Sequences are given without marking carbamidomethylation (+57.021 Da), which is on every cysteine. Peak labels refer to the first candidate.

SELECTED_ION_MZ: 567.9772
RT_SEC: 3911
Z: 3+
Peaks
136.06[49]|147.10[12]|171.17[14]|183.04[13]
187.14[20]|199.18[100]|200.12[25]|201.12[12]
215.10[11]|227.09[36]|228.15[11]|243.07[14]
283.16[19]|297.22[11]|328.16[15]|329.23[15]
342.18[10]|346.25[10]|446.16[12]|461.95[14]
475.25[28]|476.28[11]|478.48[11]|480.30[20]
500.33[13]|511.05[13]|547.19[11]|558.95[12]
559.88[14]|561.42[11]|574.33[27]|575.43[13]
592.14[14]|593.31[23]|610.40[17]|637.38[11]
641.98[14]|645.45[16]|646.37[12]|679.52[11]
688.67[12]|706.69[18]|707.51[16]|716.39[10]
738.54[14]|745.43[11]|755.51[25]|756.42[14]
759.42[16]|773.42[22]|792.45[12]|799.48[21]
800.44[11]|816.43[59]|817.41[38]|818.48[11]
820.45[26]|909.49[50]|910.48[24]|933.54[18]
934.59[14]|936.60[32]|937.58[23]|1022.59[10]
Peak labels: y1 = 147.10, y3 = 346.25, y4 = 475.25, y5 = 574.33, y6 = 645.45, y7 = 759.42, y8 = 816.43, y14²⁺ = 738.54, b2 = 227.09, b6 = 610.40, b7 = 773.42, y3-NH3 = 329.23, b6-NH3 = 593.31, a2 = 199.18, a7 = 745.43, b3 or y3-H2O = 328.16, imm(Y) = 136.06, y4 iso1 = 476.28, y5 iso1 = 575.43, y8 iso1 = 817.41
Possible identities:
* LLTPANYIGNAVEQAK 99%
Modifications: none; Intensity explained: 43%; Backbone bonds with an ion: 10 of 15; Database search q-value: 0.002; Precursor neutral mass: 1700.910 Da; Stretches of unproven order: T3-N6, Q14-A15

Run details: The peptides result from digestion with trypsin. Instrument and fragmentation method: Orbitrap Fusion, HCD. Fragment masses are of low resolution, good to about 0.5 m/z.